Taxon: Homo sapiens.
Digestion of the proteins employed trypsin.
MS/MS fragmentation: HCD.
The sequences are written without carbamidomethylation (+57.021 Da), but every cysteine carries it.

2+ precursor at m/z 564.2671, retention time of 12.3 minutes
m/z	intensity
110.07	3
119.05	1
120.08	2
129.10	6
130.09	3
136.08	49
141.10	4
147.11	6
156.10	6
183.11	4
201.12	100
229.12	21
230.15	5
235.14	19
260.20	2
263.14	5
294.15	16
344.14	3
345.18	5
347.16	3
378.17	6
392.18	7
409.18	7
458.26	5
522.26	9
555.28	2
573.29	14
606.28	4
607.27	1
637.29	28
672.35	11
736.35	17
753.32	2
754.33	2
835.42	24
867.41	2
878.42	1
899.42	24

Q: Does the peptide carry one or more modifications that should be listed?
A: Yes, the peptide is modified: oxidation on M8.

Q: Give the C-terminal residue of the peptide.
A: Lysine, symbol K.

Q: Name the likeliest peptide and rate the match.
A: DIYVDLDM(+15.99)K [99%]

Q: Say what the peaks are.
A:
mz,ion
129.10,y1-18
130.09,y1-17
136.08,immonium Y
147.11,y1
201.12,a2
229.12,b2
230.15,y2-64
235.14,internal-YV-28
263.14,internal-YV
294.15,y2
344.14,internal-DLD
345.18,y3-64
378.17,internal-YVD
392.18,b3
409.18,y3
458.26,y4-64
522.26,y4
573.29,y5-64
606.28,b5
637.29,y5
672.35,y6-64
736.35,y6
835.42,y7-64
899.42,y7

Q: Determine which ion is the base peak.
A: The identity of the m/z 201.12 peak is a2: the first 2 residues (DI), charge 1+, minus CO.